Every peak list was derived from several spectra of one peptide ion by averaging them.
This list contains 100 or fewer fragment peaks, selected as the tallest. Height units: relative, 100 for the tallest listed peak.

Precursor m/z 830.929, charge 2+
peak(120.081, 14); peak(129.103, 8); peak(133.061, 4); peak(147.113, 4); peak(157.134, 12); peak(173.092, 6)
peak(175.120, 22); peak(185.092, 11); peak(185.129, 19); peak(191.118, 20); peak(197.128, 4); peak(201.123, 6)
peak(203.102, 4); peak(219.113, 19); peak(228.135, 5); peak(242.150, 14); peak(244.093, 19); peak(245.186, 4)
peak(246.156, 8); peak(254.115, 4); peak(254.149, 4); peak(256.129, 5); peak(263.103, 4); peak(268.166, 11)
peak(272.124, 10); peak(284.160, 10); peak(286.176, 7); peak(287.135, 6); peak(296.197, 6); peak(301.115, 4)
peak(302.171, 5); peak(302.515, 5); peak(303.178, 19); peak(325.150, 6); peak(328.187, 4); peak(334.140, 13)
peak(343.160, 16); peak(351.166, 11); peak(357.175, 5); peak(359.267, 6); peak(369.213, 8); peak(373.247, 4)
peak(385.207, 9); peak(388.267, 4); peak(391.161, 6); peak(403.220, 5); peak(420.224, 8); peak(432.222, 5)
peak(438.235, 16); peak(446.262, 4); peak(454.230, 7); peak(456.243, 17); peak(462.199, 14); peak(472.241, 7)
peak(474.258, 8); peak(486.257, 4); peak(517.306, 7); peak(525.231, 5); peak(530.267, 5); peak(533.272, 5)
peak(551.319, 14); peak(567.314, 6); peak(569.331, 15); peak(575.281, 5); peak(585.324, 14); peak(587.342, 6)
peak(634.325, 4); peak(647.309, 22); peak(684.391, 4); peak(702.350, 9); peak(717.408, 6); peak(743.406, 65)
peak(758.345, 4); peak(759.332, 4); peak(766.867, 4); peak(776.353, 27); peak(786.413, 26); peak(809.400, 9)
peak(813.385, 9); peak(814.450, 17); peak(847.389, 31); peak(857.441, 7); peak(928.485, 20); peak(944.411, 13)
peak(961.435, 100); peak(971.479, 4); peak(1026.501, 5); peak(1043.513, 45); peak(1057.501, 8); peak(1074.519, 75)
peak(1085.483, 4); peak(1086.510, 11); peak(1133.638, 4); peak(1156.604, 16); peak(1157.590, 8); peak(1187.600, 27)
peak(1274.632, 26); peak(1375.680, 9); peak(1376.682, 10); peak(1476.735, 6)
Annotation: y1 at 175.120, y2 at 303.178, y3 at 432.222, y4 at 533.272, y5 at 647.309, y6 at 776.353, y7 at 847.389, y8 at 961.435, y9 at 1074.519, y10 at 1187.600, y11 at 1274.632, y12 at 1375.680, y13 at 1476.735, b2 at 185.129, b3 at 286.176, b5 at 474.258, b6 at 587.342, y6-H2O at 758.345, y6-NH3 at 759.332, y8-NH3 at 944.411, y9-NH3 at 1057.501, b3-H2O at 268.166, b4-H2O at 369.213, b5-H2O at 456.243, b6-H2O at 569.331, a2 at 157.134, a5 at 446.262, internal AT at 173.092, internal TT-H2O at 185.092, internal SL at 201.123, internal TT at 203.102, internal IN at 228.135, internal EN at 244.093, internal TSL-H2O at 284.160, internal TSL at 302.171, internal TTSL at 403.220, y12 isotope at 1376.682
Best candidate: IATTSLINAENTEQR
Confidence: almost certain, 99%
Modified residues: none
Formula: C68H117N21O27
Monoisotopic mass: 1659.8428 Da
Share of listed intensity explained: 49%
Residues the ladder does not order: I1-A2

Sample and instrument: Taxonomy: Escherichia coli. Fragmentation: HCD.